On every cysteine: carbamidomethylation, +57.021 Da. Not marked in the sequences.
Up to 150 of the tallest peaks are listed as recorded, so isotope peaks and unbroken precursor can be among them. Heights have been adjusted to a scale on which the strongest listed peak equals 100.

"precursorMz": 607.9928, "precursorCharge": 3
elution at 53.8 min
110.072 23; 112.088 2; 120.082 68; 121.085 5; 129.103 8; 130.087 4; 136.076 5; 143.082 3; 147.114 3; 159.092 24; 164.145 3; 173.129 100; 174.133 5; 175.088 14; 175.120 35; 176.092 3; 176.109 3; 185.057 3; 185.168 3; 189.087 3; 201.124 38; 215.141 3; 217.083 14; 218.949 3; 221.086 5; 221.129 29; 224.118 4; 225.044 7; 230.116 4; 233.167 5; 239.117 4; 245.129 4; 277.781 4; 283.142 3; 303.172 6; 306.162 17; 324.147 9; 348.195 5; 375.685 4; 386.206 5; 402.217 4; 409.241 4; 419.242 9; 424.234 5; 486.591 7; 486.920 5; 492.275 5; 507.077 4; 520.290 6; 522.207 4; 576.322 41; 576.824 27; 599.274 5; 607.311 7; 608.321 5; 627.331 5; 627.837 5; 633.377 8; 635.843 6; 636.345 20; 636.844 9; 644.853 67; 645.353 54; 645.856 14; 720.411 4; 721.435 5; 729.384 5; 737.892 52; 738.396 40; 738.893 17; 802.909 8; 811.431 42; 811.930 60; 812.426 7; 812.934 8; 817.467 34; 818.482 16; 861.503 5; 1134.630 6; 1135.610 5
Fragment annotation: [(175.12, "y1 +R"), (419.24, "y3 +PF"), (520.29, "y4 +T"), (633.38, "y5 +L"), (576.32, "y9^2+"), (644.85, "y10^2+ +H"), (737.89, "y11^2+ +W"), (811.43, "y12^2+ +F"), (201.12, "b2 +SL"), (348.20, "b3 +F"), (402.22, "y3-17"), (635.84, "y10-18^2+"), (636.35, "y10-17^2+"), (729.38, "y11-17^2+"), (802.91, "y12-17^2+"), (173.13, "a2"), (215.14, "int LT"), (239.12, "int HT"), (245.13, "int PF"), (324.15, "int WH"), (110.07, "imm H"), (112.09, "imm R-17"), (120.08, "imm F"), (159.09, "imm W"), (121.09, "imm F 13C"), (174.13, "a2 13C"), (576.82, "y9^2+ 13C"), (636.84, "y10-17^2+ 13C"), (645.35, "y10^2+ 13C"), (645.86, "y10^2+ 13C2"), (738.40, "y11^2+ 13C"), (738.89, "y11^2+ 13C2"), (811.93, "y12^2+ 13C"), (812.43, "y12^2+ 13C2"), (812.93, "y12^2+ 13C3")]
Best candidate: SLFWHTFNRLTPFR (prob. 99%)
Modified residues: none
Chemical formula: C88H124N24O19
Precursor error: +5.0 ppm
Share of listed intensity explained: 73%
Taxon: Homo sapiens
Neutral mass: 1820.957 Da

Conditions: The sample analysed here came from Homo sapiens. Dissociation method: HCD.